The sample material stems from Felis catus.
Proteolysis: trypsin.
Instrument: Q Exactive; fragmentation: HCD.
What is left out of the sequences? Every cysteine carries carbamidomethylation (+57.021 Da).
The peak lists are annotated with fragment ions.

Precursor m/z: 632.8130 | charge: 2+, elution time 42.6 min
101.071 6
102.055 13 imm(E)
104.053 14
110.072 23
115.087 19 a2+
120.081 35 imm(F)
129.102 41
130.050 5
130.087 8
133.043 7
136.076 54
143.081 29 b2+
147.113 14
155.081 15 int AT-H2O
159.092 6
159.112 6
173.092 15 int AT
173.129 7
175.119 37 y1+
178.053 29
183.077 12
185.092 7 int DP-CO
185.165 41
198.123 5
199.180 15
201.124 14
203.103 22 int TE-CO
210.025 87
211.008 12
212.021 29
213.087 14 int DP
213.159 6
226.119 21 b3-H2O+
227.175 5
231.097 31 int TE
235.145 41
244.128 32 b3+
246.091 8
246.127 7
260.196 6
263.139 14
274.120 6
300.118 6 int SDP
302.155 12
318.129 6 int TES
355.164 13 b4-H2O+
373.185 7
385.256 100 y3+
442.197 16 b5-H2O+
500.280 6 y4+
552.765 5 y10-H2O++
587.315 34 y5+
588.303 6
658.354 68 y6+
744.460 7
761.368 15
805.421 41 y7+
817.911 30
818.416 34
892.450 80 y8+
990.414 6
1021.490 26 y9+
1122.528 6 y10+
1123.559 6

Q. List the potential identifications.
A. AATESFASDPIR
Reliability: near certain

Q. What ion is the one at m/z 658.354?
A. At m/z 658.354 the ion is y6+, which denotes the last 6 residues (ASDPIR), charge 1+.

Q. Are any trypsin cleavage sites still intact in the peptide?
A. The peptide contains none.

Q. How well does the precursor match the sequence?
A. The calculated value is m/z 632.8120, and the resulting error is +1.5 ppm.